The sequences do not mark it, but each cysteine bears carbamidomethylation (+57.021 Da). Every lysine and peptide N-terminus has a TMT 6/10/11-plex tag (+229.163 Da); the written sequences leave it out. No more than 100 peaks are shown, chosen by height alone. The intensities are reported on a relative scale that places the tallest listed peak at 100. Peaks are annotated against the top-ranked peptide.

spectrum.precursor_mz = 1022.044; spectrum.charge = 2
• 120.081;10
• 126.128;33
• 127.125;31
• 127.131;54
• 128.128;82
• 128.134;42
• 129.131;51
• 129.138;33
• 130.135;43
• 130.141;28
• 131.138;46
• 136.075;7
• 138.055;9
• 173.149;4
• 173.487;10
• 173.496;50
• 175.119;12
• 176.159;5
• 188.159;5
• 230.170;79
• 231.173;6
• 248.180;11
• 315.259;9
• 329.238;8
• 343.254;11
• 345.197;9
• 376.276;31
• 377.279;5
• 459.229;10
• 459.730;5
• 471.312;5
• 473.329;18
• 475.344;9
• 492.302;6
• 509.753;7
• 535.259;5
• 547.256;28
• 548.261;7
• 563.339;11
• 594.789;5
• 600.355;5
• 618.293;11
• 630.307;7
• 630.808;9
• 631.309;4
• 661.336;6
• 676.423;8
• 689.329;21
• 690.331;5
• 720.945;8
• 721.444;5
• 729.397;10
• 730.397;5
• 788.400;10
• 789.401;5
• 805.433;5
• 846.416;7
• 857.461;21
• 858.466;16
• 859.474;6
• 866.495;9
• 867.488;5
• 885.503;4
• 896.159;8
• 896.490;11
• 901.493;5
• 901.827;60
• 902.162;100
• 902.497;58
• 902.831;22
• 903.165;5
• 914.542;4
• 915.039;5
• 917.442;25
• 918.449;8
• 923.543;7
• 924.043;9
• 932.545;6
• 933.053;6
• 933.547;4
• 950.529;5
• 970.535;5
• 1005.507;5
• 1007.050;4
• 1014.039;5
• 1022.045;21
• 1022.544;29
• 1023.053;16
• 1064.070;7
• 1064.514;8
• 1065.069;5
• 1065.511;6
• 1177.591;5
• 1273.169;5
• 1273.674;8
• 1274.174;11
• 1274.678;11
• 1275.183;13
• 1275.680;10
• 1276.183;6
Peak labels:
- y1, 376.28
- y2, 475.34
- y5, 866.50
- b1, 345.20
- b3, 547.26
- b4, 618.29
- b5, 689.33
- b6, 788.40
- b7, 917.44
- b8, 1064.51
- b9, 1177.59
- a5, 661.34
- prec^2, 1022.05
- imm(F), 120.08
- imm(Y), 136.08
- cleaved tag, 230.17
- reporter, 126.13
- reporter, 127.13
- reporter, 127.13
- reporter, 128.13
- reporter, 128.13
- reporter, 129.13
- reporter, 129.14
- reporter, 130.14
- reporter, 130.14
- reporter, 131.14
- cleaved tag isotope, 231.17
- y1 isotope, 377.28
- b3 isotope, 548.26
- b5 isotope, 690.33
- b6 isotope, 789.40
- b7 isotope, 918.45
- prec^2 isotope, 1022.54
- prec^2 2nd isotope, 1023.05
- b8 isotope, 1065.51
Proposed peptide: DSDAAVEFINNYVK, probability 0.99
Mods: only the fixed ones | Theoretical neutral mass: 2042.0726 Da | Bond coverage: 10 of 13 | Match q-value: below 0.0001

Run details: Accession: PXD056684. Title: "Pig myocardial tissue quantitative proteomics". The sample was obtained from Sus scrofa domesticus. Sample details: strain: Large White; material: myocardial tissue. Protein digestion was performed with trypsin. Spectra were recorded on Orbitrap Fusion using HCD fragmentation.